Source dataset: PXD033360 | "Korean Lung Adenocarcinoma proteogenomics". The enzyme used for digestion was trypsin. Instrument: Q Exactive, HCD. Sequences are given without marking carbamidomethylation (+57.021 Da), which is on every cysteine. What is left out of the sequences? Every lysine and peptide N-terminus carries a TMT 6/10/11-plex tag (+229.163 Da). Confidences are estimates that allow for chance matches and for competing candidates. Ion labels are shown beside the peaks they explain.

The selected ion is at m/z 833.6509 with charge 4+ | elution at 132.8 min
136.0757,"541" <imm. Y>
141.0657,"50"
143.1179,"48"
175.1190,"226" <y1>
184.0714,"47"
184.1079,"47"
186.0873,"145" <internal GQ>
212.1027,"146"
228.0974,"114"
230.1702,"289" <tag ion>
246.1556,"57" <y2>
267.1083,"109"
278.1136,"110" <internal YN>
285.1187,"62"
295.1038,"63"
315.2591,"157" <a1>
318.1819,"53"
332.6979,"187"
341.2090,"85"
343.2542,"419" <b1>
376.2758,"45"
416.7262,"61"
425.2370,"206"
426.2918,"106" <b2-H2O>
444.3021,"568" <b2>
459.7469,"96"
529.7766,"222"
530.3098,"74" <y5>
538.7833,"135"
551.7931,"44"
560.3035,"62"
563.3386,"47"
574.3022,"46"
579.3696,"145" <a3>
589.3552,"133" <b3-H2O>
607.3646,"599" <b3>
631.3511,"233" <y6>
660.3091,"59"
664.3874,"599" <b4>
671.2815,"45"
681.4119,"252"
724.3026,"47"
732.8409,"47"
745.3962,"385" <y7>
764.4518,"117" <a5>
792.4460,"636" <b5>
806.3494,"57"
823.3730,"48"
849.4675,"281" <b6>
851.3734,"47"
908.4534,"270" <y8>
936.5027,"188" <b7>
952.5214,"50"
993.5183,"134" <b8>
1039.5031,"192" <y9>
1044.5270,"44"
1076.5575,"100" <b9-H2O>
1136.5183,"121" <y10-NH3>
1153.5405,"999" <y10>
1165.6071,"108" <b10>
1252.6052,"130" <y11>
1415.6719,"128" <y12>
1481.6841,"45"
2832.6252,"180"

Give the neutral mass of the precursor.
From (m/z − 1.00728) × 4 we get 3330.574 Da.

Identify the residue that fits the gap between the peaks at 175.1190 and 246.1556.
They sit 71.0366 apart, and that matches alanine (A) (residue mass 71.0371).

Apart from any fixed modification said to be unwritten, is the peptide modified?
Yep: oxidation on M16.

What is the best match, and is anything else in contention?
ITYGQGSGTAVYNNNM(ox)YVNMYNTGNIAR (0.99)

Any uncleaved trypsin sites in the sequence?
None were missed.

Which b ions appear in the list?
b1, b2, b3, b4, b5, b6, b7, b8 and b10.